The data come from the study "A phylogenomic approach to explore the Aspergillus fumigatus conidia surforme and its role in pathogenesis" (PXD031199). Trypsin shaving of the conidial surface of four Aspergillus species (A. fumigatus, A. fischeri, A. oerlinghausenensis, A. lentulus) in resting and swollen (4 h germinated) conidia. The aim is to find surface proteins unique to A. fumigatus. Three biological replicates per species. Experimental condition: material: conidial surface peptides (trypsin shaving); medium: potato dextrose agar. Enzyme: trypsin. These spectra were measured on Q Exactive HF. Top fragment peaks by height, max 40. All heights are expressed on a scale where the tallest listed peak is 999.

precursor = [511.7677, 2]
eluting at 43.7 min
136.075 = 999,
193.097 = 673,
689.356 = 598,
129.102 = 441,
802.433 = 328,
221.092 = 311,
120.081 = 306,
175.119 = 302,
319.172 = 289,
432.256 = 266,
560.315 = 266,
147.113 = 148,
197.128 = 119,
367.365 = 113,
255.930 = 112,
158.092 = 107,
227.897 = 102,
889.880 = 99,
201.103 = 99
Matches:
- GYLEQLGSR (confidence 0.99)
Modifications: none
Mass error: +1.6 ppm
Bond coverage: 6 of 8
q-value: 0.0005
Measured neutral mass: 1021.521 Da
Cleavage: one end was not made by the enzyme
Residues whose order the peaks leave open: G1-Y2, G7-S8
Interpreted peaks:
136.075 = 999 [immonium Y],
193.097 = 673 [a_2],
689.356 = 598 [y_6],
129.102 = 441 [?],
802.433 = 328 [?],
221.092 = 311 [b_2],
120.081 = 306 [?],
175.119 = 302 [y_1],
319.172 = 289 [y_3],
432.256 = 266 [y_4],
560.315 = 266 [y_5],
147.113 = 148 [?],
197.128 = 119 [?],
367.365 = 113 [?],
255.930 = 112 [?],
158.092 = 107 [y_1-NH3],
227.897 = 102 [?],
889.880 = 99 [?],
201.103 = 99 [?]